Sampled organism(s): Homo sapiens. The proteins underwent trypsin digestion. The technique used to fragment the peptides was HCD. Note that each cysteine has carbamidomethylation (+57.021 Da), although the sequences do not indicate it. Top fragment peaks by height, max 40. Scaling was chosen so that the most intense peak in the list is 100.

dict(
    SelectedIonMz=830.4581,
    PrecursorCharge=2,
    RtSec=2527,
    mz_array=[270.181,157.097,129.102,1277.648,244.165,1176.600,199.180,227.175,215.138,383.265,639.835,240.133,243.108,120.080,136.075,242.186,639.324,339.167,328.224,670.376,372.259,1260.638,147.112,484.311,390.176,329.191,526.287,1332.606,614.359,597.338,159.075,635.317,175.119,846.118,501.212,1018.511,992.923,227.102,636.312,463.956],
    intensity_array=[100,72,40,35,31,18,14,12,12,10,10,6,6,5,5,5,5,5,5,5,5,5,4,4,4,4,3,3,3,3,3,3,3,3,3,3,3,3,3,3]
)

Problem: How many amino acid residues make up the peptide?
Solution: It has 14 residues.

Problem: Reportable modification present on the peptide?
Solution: Yes, this peptide has carbamylation on the N-terminus.

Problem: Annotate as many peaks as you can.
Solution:
120.08 immonium F
129.10 a1+
147.11 y1+
157.10 b1+
159.08 internal TG
199.18 internal LI-CO
215.14 internal IT
227.18 internal LI
242.19 a2+
243.11 internal NQ
244.17 y2+
270.18 b2+
328.22 internal LIT
372.26 y3+
383.27 b3+
390.18 internal QFN
484.31 b4+
597.34 y5-NH3+
614.36 y5+
639.32 y11++
1176.60 y10+
1277.65 y11+

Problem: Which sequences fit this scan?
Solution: (carb)-LLITGTEQFNQKPK [99%]

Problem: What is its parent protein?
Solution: Golgi-specific brefeldin A-resistance guanine nucleotide exchange factor 1 (GBF1, Q92538), residues 703 to 716.

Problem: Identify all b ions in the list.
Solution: b1, b2, b3 and b4.